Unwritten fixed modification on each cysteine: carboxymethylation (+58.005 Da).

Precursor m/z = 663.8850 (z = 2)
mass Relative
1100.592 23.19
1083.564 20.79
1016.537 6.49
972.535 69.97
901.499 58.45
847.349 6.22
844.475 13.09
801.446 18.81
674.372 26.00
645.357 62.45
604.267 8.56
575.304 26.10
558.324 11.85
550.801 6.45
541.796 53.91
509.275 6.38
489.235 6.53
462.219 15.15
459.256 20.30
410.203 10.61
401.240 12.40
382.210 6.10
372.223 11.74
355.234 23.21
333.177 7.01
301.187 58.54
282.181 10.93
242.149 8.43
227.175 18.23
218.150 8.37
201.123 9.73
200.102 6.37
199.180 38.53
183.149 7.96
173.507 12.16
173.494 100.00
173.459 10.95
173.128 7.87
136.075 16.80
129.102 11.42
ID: LLQAGGLVIEDAK
How sure: confident, 99%
Not ruled out: none close
PTMs: none
Monoisotopic mass: 1325.7555 Da
Explained intensity: 52%
Bond coverage: 9 of 12
Measured neutral mass: 1325.755 Da
Identified fragments: 129.10: y1-H2O; 199.18: a2; 200.10: internal QA; 201.12: y2-NH3; 218.15: y2; 227.18: b2; 242.15: internal LQ; 333.18: y3; 355.23: b3; 462.22: y4; 541.80: y11-H2O++; 550.80: y11++; 575.30: y5; 674.37: y6; 844.48: y8; 901.50: y9; 972.54: y10; 1083.56: y11-NH3; 1100.59: y11
Looks chimeric with: VTVTPIYDDGEGVSVSAPGK, charge 3, m/z 664.34; its peaks: 301.19: y3; 372.22: y4; 401.24: b4; 459.26: y5; 558.32: y6; 645.36: y7; 801.45: y9

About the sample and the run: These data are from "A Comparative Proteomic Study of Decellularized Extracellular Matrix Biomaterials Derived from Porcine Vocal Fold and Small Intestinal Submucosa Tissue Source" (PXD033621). Sample origin: Sus scrofa. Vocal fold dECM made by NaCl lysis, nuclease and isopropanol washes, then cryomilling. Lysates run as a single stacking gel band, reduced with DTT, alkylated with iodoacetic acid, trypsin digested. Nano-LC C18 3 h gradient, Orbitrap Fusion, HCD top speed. Conditions of this sample: material: vocal fold; treatment: decellularized. The protease here was trypsin. MS used: Orbitrap Fusion.